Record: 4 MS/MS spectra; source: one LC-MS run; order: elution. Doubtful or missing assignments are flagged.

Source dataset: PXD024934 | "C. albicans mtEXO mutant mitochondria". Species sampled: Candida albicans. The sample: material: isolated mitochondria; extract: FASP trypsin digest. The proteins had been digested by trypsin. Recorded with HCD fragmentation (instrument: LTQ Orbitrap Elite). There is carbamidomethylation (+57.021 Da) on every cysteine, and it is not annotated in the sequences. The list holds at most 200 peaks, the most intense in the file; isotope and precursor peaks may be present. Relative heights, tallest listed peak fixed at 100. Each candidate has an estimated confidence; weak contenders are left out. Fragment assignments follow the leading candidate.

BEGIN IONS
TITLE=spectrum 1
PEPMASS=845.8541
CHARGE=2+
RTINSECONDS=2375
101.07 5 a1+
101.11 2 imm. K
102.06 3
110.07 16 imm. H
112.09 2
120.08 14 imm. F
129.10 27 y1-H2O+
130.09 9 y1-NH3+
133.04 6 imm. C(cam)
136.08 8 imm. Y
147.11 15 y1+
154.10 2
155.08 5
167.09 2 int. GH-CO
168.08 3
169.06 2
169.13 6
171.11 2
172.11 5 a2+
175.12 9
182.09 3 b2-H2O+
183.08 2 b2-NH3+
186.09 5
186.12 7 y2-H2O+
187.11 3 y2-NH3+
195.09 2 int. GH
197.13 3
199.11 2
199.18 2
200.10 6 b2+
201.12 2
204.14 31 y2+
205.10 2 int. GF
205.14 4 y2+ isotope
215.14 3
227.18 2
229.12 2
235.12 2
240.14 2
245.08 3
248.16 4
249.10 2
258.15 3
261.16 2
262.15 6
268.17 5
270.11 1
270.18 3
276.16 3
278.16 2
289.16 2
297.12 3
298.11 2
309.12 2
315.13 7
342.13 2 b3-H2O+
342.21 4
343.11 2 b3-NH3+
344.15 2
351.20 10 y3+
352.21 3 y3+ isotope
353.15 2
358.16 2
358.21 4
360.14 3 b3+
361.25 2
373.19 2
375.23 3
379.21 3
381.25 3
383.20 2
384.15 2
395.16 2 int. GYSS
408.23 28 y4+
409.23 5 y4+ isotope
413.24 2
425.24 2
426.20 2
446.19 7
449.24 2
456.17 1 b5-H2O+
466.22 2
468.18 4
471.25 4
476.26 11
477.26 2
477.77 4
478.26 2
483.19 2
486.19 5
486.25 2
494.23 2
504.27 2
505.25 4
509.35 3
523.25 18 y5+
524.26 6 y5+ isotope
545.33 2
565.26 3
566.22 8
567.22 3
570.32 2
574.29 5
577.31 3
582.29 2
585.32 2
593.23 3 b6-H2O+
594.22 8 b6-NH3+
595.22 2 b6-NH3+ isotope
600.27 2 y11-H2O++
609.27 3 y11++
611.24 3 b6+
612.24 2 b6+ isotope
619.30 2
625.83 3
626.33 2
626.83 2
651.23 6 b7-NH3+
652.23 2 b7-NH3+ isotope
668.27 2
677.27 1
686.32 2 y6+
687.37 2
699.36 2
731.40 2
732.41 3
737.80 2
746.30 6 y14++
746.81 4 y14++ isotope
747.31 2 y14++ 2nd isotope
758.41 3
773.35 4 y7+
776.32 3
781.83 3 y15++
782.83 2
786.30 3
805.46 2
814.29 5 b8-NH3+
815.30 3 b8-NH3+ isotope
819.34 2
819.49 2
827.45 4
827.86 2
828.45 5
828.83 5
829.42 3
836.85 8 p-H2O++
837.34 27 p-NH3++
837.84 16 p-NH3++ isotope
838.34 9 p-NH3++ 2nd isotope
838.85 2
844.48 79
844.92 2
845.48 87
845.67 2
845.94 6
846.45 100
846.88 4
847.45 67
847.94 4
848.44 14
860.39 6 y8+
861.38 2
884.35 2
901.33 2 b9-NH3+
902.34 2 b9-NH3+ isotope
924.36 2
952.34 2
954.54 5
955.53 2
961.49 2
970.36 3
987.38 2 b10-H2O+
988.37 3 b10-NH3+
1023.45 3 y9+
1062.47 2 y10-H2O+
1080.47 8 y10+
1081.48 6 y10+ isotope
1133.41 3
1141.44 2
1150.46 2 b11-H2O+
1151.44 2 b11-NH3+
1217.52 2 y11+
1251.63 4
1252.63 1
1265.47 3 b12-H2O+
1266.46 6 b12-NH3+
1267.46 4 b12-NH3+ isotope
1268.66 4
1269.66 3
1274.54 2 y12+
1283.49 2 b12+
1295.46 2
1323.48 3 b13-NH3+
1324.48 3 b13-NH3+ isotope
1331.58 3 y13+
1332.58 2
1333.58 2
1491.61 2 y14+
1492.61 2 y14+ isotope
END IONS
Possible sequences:
* QACGGHGYSSYN[+0.9840]GFGK	0.99
Elemental formula: C72H99N21O25S; Theoretical neutral mass: 1689.6842 Da; Precursor error: +5.6 ppm; Bonds covered: 15 of 15; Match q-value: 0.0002

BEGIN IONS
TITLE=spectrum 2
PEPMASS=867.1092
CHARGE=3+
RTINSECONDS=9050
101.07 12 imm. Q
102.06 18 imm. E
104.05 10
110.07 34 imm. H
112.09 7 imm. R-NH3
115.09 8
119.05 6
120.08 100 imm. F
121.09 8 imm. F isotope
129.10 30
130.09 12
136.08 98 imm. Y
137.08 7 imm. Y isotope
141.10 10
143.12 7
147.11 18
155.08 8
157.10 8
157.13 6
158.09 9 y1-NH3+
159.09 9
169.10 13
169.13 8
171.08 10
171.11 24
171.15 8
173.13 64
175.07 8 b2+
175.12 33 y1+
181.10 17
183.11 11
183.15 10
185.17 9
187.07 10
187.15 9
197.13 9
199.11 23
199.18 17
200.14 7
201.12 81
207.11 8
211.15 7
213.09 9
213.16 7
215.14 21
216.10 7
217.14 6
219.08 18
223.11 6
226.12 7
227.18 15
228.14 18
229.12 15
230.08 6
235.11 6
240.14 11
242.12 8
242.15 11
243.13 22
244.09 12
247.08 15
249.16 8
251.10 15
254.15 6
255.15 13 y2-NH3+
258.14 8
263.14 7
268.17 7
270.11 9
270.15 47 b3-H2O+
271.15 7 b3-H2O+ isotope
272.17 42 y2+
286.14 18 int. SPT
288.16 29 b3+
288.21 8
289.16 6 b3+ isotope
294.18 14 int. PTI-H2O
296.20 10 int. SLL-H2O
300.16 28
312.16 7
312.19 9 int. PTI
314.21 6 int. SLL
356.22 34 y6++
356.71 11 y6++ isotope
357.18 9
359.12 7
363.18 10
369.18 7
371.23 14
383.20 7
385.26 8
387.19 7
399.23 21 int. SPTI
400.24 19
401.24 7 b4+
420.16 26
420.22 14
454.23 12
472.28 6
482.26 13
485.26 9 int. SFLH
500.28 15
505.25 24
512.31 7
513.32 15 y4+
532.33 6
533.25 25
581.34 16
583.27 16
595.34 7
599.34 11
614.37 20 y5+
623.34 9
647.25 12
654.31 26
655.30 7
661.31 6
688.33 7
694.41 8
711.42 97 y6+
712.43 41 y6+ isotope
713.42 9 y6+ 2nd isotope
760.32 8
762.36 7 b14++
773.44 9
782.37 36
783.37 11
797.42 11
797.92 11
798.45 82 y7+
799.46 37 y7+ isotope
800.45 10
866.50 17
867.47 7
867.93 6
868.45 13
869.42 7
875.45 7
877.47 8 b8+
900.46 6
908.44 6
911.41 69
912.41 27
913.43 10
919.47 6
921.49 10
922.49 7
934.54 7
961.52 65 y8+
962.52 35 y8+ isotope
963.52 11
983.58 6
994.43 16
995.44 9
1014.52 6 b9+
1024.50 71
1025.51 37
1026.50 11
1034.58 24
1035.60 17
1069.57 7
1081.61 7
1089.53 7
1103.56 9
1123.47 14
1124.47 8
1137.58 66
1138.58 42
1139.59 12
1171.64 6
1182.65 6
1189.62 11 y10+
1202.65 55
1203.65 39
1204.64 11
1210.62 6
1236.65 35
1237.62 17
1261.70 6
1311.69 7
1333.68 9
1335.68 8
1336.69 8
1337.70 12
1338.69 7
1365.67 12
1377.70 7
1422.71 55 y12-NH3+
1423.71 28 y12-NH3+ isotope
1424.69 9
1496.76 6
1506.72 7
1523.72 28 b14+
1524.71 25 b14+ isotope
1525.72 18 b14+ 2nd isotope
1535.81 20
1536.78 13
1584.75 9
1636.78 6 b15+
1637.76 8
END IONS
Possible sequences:
* SSLLESFLHGSYSDIYSPTIQPR via the M+2 peak	0.90
Elemental formula: C117H177N29O38; Theoretical neutral mass: 2596.2809 Da; Bonds covered: 14 of 22; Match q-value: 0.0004

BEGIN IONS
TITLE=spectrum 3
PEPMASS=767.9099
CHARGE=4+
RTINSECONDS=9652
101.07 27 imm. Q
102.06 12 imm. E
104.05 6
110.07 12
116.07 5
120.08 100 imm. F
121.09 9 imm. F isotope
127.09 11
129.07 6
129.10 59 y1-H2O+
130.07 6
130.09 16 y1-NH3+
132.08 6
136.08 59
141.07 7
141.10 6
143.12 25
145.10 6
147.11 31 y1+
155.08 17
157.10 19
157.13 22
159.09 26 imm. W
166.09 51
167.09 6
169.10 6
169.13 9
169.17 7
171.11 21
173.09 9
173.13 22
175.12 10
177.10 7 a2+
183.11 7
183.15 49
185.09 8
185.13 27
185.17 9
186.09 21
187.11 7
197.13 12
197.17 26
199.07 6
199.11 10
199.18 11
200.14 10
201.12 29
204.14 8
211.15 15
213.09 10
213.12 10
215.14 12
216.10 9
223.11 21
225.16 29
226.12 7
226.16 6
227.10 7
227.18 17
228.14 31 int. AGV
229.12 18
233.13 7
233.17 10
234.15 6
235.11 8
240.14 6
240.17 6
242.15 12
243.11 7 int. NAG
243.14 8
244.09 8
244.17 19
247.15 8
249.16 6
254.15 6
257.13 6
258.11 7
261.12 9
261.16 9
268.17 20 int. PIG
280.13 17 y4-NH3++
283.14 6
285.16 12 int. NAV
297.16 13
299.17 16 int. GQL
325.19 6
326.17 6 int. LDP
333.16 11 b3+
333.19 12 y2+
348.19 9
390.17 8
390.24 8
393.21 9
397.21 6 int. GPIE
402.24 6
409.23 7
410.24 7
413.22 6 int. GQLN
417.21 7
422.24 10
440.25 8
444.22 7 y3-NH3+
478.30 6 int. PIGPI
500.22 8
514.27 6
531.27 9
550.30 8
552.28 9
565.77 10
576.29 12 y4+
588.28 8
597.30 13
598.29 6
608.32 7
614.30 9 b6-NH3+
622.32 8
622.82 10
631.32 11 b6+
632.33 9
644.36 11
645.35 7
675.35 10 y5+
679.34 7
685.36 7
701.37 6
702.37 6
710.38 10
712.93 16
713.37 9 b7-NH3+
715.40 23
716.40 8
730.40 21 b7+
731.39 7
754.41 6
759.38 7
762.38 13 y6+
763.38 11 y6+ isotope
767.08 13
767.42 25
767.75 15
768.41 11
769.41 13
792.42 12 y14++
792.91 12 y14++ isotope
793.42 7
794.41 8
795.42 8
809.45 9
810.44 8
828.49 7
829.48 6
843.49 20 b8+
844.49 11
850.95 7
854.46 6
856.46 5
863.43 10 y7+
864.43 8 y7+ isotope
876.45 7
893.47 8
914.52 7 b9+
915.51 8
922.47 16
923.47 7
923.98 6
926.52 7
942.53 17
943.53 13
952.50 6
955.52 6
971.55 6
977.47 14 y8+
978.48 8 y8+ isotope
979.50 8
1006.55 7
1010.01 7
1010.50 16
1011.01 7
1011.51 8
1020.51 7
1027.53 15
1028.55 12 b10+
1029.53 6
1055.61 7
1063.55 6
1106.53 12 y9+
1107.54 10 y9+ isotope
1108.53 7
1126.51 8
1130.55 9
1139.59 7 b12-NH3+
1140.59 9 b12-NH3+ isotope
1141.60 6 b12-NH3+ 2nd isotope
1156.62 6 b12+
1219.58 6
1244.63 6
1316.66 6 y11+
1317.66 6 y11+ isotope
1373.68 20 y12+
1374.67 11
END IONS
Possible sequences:
* FGQLNAVIANAGVLDPIGPIENTSVDQWK via the M+2 peak	0.90
Elemental formula: C138H216N36O43; Theoretical neutral mass: 3065.5822 Da; Bonds covered: 18 of 28; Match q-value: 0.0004

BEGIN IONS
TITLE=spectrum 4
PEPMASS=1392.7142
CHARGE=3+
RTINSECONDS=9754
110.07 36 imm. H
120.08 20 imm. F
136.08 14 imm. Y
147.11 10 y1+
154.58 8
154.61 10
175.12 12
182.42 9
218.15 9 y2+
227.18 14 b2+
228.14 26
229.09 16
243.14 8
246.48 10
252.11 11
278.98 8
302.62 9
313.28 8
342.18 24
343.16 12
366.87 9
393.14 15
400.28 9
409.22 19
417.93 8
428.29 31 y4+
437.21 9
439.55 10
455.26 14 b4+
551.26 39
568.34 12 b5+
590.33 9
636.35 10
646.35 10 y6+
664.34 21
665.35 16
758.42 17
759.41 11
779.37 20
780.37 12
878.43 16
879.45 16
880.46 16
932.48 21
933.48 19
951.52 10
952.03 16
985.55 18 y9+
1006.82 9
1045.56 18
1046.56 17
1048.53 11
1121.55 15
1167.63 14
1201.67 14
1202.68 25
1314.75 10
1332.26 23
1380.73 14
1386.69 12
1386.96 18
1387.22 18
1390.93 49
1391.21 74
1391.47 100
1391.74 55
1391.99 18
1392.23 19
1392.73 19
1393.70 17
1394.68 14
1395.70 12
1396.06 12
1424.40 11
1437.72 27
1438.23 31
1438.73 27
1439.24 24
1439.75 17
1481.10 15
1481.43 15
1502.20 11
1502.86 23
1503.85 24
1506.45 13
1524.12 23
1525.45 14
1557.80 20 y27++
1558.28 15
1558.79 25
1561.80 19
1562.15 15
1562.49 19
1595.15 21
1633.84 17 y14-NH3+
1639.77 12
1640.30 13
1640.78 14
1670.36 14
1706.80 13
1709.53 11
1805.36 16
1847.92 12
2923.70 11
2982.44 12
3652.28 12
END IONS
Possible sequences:
* LLNNLSEIYLESICSEHPNTPVFIYNQPEIMSPLAK via the M+2 peak	0.75
* LLNNLSEIYLESICSEHPN[+0.9840]TPVFIYNQPEIMSPLAK via the M+1 peak	0.05